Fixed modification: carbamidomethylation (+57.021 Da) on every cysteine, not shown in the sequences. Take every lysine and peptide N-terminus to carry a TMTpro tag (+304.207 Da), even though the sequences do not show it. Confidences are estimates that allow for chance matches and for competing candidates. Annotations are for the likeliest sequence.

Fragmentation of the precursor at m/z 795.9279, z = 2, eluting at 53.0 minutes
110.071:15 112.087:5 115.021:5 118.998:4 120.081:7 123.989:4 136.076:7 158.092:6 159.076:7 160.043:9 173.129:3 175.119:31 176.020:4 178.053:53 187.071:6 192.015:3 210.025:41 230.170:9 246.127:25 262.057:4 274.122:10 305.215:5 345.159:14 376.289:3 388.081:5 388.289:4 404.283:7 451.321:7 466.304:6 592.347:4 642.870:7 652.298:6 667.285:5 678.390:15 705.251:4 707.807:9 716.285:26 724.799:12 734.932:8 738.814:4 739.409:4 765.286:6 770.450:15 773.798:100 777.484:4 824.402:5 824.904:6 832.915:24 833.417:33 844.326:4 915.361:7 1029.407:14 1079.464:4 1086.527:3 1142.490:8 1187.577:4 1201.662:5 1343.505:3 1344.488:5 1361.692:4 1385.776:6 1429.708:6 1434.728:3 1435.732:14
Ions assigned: 451.321 y1 +K | 739.409 y3 +CQ | 1086.527 y6 +SME | 1187.577 y7 +T | 404.283 b1 +V | 376.289 a1 | 305.215 whole tag
Assignment: VTSMECQK
Confidence: 0.90
Mods: only the fixed ones; Formula: C54[13C]14H117N13[15N]4O21S2; Precursor error: +0.6 ppm; Intensity explained: 5%; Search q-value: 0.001; Protein: Transmembrane protein 141 (Tmem141, A2AJB2); Order not shown by the fragments: S3-E5, C6-Q7

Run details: The study covers Acyrthosiphon pisum and Mus musculus. Experimental condition: material: tissue membrane protein fraction (pooled TMT mix of six tissues); tmt channels: kidney, heart, brain, liver, brown adipose tissue, white adipose tissue (2 replicates each), tissue mixture; extract: SDC-ACE enriched de-palmitoylated peptides; method: TMTpro labelling, high pH RP fractionation, Orbitrap Exploris 480, HCD; fraction: high pH fraction 05. The proteins underwent trypsin digestion. The experiment used HCD for fragmentation.